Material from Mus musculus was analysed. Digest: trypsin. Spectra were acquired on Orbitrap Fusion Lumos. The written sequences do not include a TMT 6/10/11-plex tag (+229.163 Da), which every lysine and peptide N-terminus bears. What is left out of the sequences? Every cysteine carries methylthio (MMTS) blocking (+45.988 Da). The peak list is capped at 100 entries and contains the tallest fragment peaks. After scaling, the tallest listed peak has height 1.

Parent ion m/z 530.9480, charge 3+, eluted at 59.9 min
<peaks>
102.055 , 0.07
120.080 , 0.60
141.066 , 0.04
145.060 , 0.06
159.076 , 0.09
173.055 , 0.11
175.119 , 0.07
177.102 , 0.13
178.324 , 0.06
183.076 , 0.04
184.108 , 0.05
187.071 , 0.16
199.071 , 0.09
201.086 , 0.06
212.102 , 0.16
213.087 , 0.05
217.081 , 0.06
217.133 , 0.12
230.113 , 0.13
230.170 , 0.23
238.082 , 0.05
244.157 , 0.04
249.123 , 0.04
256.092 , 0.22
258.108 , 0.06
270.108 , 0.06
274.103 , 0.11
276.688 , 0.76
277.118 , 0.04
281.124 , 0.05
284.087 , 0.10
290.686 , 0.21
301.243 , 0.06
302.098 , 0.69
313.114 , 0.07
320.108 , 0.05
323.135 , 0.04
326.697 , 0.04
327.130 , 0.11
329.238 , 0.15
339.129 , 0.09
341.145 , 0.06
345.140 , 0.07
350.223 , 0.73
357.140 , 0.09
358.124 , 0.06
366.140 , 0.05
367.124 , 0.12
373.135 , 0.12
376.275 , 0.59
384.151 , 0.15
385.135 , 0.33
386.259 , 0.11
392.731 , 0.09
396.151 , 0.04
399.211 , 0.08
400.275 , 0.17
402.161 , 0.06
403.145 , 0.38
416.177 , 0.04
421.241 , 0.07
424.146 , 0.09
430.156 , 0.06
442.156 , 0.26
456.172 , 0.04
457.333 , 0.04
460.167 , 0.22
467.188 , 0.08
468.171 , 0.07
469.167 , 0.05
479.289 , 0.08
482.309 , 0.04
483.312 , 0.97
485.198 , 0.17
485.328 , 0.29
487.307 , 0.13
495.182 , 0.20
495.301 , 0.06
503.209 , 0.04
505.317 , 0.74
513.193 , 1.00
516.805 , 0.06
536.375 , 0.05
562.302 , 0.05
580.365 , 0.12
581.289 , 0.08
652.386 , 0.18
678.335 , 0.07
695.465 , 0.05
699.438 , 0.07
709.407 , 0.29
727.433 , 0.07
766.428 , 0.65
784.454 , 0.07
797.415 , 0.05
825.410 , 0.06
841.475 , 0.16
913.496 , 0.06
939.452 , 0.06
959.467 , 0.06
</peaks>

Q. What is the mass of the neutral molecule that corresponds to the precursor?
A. 1589.822 Da = 3 × (m/z − 1.00728).

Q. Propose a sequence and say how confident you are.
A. VAT[+79.9663]PFGGFEK
Posterior probability: 99%

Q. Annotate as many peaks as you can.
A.
b3-H3PO4	483.31
y2	505.32
y5	766.43
Imm-F	120.08
y1	376.28
y4	709.41
cleaved tag	230.17
y3	652.39
b2	400.28
b7-H3PO4	841.48
b1	329.24
y2-H2O	487.31
b4-H3PO4	580.37
b3	581.29
b5-H3PO4	727.43
b6-H3PO4	784.45
Imm-E	102.06
b4	678.34
a1	301.24
b5	825.41
y6	913.50
b7	939.45
a5	797.42
y3++	326.70
y2-H2O++	244.16

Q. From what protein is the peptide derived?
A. Myozenin-2 (Myoz2, Q9JJW5), residues 188 to 197.

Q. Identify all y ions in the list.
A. y1, y2, y3, y4, y5 and y6.

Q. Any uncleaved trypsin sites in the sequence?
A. It has none.